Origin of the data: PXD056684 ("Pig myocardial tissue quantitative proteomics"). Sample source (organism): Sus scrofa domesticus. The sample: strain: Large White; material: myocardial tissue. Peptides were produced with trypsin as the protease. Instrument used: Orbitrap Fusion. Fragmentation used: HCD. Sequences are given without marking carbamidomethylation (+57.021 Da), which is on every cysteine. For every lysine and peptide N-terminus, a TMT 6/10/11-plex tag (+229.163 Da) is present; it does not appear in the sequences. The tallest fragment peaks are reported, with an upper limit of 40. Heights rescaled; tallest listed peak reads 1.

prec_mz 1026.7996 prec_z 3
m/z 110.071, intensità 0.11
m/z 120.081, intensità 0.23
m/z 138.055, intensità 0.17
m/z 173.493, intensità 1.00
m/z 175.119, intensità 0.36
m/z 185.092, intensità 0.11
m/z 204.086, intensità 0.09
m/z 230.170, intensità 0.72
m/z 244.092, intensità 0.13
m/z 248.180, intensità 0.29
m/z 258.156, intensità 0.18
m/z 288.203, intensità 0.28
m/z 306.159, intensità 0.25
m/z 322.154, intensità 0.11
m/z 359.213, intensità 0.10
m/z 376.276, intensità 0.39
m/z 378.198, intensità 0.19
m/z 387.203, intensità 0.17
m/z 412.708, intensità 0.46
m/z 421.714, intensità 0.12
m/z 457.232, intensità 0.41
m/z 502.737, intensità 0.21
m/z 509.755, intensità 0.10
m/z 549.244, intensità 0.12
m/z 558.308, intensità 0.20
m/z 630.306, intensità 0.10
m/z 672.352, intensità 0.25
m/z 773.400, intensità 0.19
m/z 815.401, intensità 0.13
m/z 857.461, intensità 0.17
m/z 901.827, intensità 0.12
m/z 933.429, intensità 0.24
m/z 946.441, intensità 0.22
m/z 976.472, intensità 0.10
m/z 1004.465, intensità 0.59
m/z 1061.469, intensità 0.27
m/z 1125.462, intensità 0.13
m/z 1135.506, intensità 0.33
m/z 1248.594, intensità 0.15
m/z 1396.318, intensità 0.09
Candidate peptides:
* EAQNTCAMLTTFNEIDM[Oxidation]SNIQDMR, probability 98%
Molecular formula: C122[13C]4H205N34[15N]O46S4 | Calculated monoisotopic mass: 3077.3765 Da | Mass error: +0.1 ppm | Order not shown by the fragments: A2-Q3, T10-I15, D16-I20, Q21-D22
Ions assigned:
m/z 110.071, intensità 0.11 = ?
m/z 120.081, intensità 0.23 = imm. F
m/z 138.055, intensità 0.17 = ?
m/z 173.493, intensità 1.00 = ?
m/z 175.119, intensità 0.36 = y1+
m/z 185.092, intensità 0.11 = ?
m/z 204.086, intensità 0.09 = ?
m/z 230.170, intensità 0.72 = tag ion
m/z 244.092, intensità 0.13 = ?
m/z 248.180, intensità 0.29 = ?
m/z 258.156, intensità 0.18 = ?
m/z 288.203, intensità 0.28 = ?
m/z 306.159, intensità 0.25 = y2+
m/z 322.154, intensità 0.11 = ?
m/z 359.213, intensità 0.10 = b1+
m/z 376.276, intensità 0.39 = ?
m/z 378.198, intensità 0.19 = ?
m/z 387.203, intensità 0.17 = ?
m/z 412.708, intensità 0.46 = ?
m/z 421.714, intensità 0.12 = ?
m/z 457.232, intensità 0.41 = ?
m/z 502.737, intensità 0.21 = ?
m/z 509.755, intensità 0.10 = ?
m/z 549.244, intensità 0.12 = y4+
m/z 558.308, intensità 0.20 = b3+
m/z 630.306, intensità 0.10 = ?
m/z 672.352, intensità 0.25 = b4+
m/z 773.400, intensità 0.19 = b5+
m/z 815.401, intensità 0.13 = ?
m/z 857.461, intensità 0.17 = ?
m/z 901.827, intensità 0.12 = ?
m/z 933.429, intensità 0.24 = b6+
m/z 946.441, intensità 0.22 = y8-CH4SO+
m/z 976.472, intensità 0.10 = a7+
m/z 1004.465, intensità 0.59 = b7+
m/z 1061.469, intensità 0.27 = y9-CH4SO+
m/z 1125.462, intensità 0.13 = y9+
m/z 1135.506, intensità 0.33 = b8+
m/z 1248.594, intensità 0.15 = b9+
m/z 1396.318, intensità 0.09 = ?